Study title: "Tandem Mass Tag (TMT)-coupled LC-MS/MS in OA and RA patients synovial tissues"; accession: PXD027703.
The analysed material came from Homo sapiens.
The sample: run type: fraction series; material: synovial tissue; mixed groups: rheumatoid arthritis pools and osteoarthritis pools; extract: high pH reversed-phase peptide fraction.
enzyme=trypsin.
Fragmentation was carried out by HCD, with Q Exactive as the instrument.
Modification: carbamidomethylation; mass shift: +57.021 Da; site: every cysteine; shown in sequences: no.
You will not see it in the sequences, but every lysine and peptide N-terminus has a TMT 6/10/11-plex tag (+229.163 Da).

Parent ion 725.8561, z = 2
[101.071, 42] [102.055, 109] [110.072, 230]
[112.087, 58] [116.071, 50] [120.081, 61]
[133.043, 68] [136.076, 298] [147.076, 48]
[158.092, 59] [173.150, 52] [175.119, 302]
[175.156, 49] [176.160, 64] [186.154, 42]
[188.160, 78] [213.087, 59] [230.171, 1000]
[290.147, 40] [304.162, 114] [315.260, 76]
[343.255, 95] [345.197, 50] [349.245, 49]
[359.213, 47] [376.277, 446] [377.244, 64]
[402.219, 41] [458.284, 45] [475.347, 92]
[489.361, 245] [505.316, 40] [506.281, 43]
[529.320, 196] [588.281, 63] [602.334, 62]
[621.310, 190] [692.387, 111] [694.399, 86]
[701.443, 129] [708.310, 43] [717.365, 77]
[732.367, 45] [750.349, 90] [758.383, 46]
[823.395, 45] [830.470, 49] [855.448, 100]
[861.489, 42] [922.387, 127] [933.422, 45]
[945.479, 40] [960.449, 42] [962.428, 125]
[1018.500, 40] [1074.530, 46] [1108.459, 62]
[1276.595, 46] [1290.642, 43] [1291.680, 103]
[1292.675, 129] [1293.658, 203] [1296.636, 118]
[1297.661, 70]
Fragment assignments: y1 +R (175.119), y2 +E (304.162), y6 (922.387), y8 +AD (1108.459), b1 +I (343.255), b3 +AD (529.320), b4 +Y (692.387), b5 +Y (855.448), b8 +YEE (1276.595), y1-NH3 (158.092), a1 (315.260), imm E (102.055), imm R-NH3 (112.087), imm Y (136.076), tag ion (230.171)
Shortlist:
1) IADYYYEER, almost certain, 99%
Mods: only the fixed ones; Calculated monoisotopic mass: 1449.6979 Da; Precursor mass error: -0.2 ppm; Protein match: Nucleoporin NUP188 (NUP188, Q5SRE5); Position in protein: 125-133; Species: Homo sapiens; Measured neutral mass: 1449.698 Da; Order taken from the database: A2-D3, Y6-E7